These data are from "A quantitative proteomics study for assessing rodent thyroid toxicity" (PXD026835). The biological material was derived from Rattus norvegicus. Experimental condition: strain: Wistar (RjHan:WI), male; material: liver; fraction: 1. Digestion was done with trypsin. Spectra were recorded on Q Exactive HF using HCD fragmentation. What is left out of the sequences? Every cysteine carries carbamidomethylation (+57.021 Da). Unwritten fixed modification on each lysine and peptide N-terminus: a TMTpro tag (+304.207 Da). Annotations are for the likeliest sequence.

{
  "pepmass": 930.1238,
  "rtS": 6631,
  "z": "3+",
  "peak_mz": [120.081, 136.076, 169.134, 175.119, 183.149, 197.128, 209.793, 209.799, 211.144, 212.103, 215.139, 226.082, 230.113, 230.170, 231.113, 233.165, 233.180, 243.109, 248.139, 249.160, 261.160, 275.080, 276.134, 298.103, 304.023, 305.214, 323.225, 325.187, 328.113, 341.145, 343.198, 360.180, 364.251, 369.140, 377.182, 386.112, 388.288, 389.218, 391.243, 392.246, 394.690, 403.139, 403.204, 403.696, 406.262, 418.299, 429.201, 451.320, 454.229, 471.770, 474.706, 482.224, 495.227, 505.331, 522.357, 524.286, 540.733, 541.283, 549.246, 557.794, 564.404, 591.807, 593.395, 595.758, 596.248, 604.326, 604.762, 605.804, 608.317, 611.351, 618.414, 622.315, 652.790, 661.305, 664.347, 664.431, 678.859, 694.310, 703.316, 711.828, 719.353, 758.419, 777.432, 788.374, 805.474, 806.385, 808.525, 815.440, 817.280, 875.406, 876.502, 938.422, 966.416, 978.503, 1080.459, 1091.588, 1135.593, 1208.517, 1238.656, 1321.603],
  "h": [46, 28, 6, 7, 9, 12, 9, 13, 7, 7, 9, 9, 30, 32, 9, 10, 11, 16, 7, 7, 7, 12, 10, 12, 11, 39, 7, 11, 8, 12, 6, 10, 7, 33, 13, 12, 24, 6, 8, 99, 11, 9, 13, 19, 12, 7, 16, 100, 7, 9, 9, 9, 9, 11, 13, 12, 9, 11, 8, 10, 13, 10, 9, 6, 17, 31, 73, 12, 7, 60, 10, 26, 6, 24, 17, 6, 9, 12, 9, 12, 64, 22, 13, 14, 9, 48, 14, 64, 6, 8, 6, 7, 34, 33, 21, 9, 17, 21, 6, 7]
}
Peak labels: y1 451.320 | b1 392.246 | b4 719.353 | y4 815.440 | y2 611.351 | b5 806.385 | F immonium 120.081 | whole tag 305.214 | b6 966.416 | y5 978.503 | b3 604.326 | int TQ 230.113 | Y immonium 136.076 | y3 758.419 | b7 1080.459 | b8 1208.517 | int NQ 243.109 | b5-H2O 788.374 | int TQF 377.182 | int CN 275.080 | int LT-H2O 197.128 | int QLT-H2O 325.187 | int QF 276.134 | int FL-CO 233.165 | int LT 215.139 | y6 1091.588 | int CNQ 403.139 | int PDD 328.113 | int QF-CO 248.139 | b9 1321.603 | a6 938.422 | a1 364.251 | int FL 261.160 | int TQ-H2O 212.103 | int QLT 343.198 | y7 1238.656 | int QFL 389.218
Putative peptide: SPDDSCNQLTQFLYGFCK
Conf.: 0.99
PTMs: only the fixed ones
Chemical formula: C110[13C]14H188N26[15N]4O38S2
Precursor error: +0.1 ppm
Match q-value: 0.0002
Protein: Glycogen [starch] synthase, liver (Gys2, P17625)
Neutral mass: 2787.350 Da
Residues the ladder does not order: P2-D3, T10-Q11